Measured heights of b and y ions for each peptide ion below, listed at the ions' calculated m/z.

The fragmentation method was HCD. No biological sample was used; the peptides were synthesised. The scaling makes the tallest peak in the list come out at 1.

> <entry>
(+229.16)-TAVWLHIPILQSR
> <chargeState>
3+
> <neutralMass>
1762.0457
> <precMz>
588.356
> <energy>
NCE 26
357.219  0.050 = y6^2
413.761  0.020 = y7^2
469.276  1.000 = b6^2
482.290  0.040 = y8^2
501.323  0.030 = b3
503.294  0.010 = y4
525.819  0.530 = b7^2
616.378  0.010 = y5
687.403  0.080 = b4
713.430  0.990 = y6
800.487  0.250 = b5
826.515  0.100 = y7
937.546  0.030 = b6
963.573  0.040 = y8
1050.630  0.010 = b7
$$$$

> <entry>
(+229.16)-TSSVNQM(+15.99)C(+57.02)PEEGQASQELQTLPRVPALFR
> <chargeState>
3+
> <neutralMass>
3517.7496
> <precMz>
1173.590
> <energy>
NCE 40
175.119  0.845 = y1
322.187  0.143 = y2
331.218  0.417 = b1
418.250  0.476 = b2
435.271  0.107 = y3
478.295  0.226 = y8^2
505.282  1.000 = b3
534.837  0.155 = y9^2
585.361  0.131 = y10^2
603.361  0.833 = y5
604.350  0.798 = b4
649.391  0.095 = y11^2
702.430  0.357 = y6
705.933  0.488 = y12^2
718.393  0.833 = b5
770.454  0.060 = y13^2
834.483  0.107 = y14^2
846.452  0.821 = b6
877.999  0.131 = y15^2
955.584  0.214 = y8
977.547  0.071 = y17^2
993.487  0.143 = b7
1006.058  0.607 = y18^2
1068.668  0.071 = y9
1070.579  0.393 = y19^2
1135.100  0.060 = y20^2
1153.518  0.083 = b8
1169.715  0.048 = y10
1183.627  1.000 = y21^2
1263.642  0.357 = y22^2
1409.171  0.036 = b23^2
1410.858  0.071 = y12
$$$$

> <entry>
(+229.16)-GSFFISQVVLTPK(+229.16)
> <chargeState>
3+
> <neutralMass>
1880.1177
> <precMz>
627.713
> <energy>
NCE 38
237.168  0.100 = y2^2
287.692  0.020 = y3^2
376.276  0.290 = y1
473.328  1.000 = y2
521.292  0.190 = b3
574.376  0.270 = y3
668.361  0.730 = b4
687.460  0.190 = y4
781.445  0.310 = b5
786.529  0.120 = y5
868.477  0.110 = b6
996.535  0.240 = b7
1095.604  0.090 = b8
1194.672  0.030 = b9
$$$$

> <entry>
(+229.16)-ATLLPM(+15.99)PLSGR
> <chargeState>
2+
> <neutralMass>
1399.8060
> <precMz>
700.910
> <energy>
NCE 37
175.119  0.179 = y1
232.140  0.051 = y2
301.207  0.333 = b1
319.172  0.051 = y3
402.255  0.359 = b2
515.339  0.667 = b3
529.309  0.179 = y5
628.423  1.000 = b4
725.476  0.051 = b5
773.397  0.077 = y7
872.511  0.077 = b6
1100.613  0.026 = y10
$$$$

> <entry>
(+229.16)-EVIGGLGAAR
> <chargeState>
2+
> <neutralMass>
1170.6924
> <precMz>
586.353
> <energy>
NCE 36
175.119  0.650 = y1
246.156  0.050 = y2
317.193  0.030 = y3
359.213  0.860 = b1
374.215  0.080 = y4
458.281  0.650 = b2
487.299  0.040 = y5
544.320  0.100 = y6
571.365  0.390 = b3
601.342  0.540 = y7
628.387  0.210 = b4
685.408  1.000 = b5
714.426  0.630 = y8
798.492  0.290 = b6
813.494  0.830 = y9
855.514  0.740 = b7
926.551  0.450 = b8
997.588  0.270 = b9
$$$$

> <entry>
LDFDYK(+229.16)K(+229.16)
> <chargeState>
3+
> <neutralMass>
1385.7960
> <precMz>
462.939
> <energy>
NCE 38
229.118  0.200 = b2
367.270  0.260 = y2^2
376.276  0.340 = y1
448.802  1.000 = y3^2
506.316  0.630 = y4^2
579.850  0.760 = y5^2
637.363  0.540 = y6^2
$$$$